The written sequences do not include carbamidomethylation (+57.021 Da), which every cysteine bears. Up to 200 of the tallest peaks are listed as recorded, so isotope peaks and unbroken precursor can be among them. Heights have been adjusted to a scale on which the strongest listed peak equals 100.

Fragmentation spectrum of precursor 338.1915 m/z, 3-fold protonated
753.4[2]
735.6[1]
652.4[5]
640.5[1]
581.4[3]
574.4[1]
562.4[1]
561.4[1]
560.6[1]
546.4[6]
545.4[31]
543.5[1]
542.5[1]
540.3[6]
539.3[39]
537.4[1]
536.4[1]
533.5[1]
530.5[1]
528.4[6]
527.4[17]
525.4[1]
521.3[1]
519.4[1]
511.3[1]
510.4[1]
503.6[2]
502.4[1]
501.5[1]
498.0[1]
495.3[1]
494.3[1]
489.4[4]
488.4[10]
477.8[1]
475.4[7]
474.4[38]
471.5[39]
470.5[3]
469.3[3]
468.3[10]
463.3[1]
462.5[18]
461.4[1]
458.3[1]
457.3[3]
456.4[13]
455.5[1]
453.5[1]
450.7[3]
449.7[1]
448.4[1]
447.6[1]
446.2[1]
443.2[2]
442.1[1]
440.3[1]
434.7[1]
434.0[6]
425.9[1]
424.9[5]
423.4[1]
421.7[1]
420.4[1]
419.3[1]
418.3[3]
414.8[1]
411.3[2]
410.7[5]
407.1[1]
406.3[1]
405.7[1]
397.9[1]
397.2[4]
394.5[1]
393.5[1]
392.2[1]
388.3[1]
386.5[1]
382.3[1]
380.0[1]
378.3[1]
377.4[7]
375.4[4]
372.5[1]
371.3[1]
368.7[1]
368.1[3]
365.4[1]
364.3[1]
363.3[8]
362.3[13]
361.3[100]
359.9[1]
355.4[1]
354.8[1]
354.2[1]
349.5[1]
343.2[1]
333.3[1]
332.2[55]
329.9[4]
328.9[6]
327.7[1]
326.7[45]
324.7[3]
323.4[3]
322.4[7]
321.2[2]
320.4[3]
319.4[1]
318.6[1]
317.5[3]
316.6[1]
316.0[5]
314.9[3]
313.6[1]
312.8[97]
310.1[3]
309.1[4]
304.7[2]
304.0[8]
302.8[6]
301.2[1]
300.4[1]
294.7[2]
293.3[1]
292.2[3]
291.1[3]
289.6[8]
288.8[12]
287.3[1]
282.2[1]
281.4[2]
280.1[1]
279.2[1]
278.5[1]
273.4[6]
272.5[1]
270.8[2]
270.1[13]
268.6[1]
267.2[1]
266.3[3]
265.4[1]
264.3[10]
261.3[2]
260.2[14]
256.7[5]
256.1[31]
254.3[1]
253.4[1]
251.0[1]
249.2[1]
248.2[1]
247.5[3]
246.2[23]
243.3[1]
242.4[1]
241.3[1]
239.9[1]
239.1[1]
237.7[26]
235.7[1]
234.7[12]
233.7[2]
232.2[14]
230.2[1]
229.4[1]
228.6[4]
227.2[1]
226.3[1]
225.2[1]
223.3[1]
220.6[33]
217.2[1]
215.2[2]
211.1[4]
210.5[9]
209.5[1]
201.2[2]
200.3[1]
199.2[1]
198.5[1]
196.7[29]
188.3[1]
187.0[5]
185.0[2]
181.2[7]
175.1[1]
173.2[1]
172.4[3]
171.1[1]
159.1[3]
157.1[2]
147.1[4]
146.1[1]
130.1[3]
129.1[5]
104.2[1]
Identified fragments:
* 129.1 = b2
* 147.1 = y1
* 234.7 = b5++
* 237.7 = y4++
* 260.2 = y2
* 264.3 = y5-H2O++
* 270.1 = b6++
* 326.7 = b7++
* 332.2 = p-H2O+++
* 361.3 = y3
* 362.3 = y3 iso1
* 456.4 = y4-H2O
* 462.5 = y9-H2O++
* 468.3 = b5
* 469.3 = b5 iso1
* 471.5 = y9++
* 474.4 = y4
* 475.4 = y4 iso1
* 527.4 = y5-H2O
* 528.4 = y5-H2O iso1
* 539.3 = b6
* 540.3 = b6 iso1
* 545.4 = y5
* 546.4 = y5 iso1
* 652.4 = b7
Suggested sequence: AGHAMALTIK (very high)
Modifications: none
Elemental formula: C44H77N13O12S
Mass error: -0.9 ppm
Share of listed intensity explained: 49%
Organism: Bacillus subtilis
Measured neutral mass: 1011.553 Da
Order not shown by the fragments: H3-M5

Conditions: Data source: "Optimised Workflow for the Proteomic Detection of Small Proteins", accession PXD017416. Taxonomy: Bacillus subtilis subsp. subtilis str. 168. The sample: strain: 168 trp+; material: cells (intracellular proteins); extract: Lys-C digest; method: LTQ Orbitrap Elite, CID. Method used for fragmentation: CID. Fragment tolerance: 0.5 m/z.